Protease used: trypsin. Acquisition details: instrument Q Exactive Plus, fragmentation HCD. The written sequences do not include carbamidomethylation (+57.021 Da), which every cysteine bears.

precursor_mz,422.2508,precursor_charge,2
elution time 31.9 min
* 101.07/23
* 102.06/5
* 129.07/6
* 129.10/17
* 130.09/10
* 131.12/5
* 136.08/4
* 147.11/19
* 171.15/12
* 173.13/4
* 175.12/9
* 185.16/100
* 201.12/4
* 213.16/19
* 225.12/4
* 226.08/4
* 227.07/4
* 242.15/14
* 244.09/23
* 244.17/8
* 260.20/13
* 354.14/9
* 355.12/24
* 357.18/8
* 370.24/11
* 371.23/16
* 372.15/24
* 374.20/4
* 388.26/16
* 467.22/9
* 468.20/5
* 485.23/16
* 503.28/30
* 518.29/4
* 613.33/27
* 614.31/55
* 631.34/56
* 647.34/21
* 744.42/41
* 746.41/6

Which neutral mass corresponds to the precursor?
842.487 Da, from (m/z − 1.00728) × 2.

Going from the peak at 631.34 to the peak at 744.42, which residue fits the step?
Taking the difference yields 113.08, in agreement with leucine or isoleucine (L/I), residue mass 113.08.

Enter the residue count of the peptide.
Length: 7 residues.

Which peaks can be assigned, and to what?
101.07 [immonium Q], 129.10 [y1-H2O], 130.09 [y1-NH3], 147.11 [y1], 185.16 [a2], 213.16 [b2], 242.15 [internal LQ], 244.09 [internal QD], 260.20 [y2], 357.18 [internal LQD], 370.24 [y3-H2O], 371.23 [y3-NH3], 372.15 [internal QDQ], 388.26 [y3], 485.23 [internal LQDQ], 503.28 [y4], 613.33 [y5-H2O], 614.31 [y5-NH3], 631.34 [y5], 744.42 [y6]

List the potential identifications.
VLQDQLK
How sure: very high, 99%

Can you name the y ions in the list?
y1, y2, y3, y4, y5 and y6.

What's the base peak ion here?
The peak at m/z 185.16 belongs to a2, i.e. the first 2 residues (VL), charge 1+, minus CO.

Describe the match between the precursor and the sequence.
From the calculated m/z, 422.2504, an error of +1.0 ppm follows.